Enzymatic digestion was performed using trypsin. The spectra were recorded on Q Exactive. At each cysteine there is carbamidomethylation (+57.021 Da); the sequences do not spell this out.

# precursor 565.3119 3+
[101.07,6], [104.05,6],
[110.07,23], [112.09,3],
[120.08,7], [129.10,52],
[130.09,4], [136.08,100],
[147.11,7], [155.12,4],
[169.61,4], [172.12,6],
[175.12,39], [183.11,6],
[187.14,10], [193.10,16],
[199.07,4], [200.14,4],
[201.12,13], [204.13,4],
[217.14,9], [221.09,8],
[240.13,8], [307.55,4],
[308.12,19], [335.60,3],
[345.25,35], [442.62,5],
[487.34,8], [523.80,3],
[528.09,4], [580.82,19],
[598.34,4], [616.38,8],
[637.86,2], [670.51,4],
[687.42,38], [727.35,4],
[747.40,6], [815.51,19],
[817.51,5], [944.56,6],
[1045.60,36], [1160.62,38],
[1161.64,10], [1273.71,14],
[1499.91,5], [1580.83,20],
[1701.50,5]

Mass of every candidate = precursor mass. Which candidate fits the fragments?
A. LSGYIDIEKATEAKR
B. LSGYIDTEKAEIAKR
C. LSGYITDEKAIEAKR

LSGYIDTEKAEIAKR, listed as B.

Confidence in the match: almost certain, 99%
Explained peaks:
175.12	y1
487.34	y4
616.38	y5
687.42	y6
815.51	y7
944.56	y8
1045.60	y9
1160.62	y10
580.82	y10^2+
1273.71	y11
747.40	y13^2+
1580.83	y14
201.12	b2
183.11	b2-H2O
240.13	b3-H2O
193.10	int. GY-CO
200.14	int. KA
221.09	int. GY
308.12	int. SGY
112.09	Imm-R-NH3
136.08	Imm-Y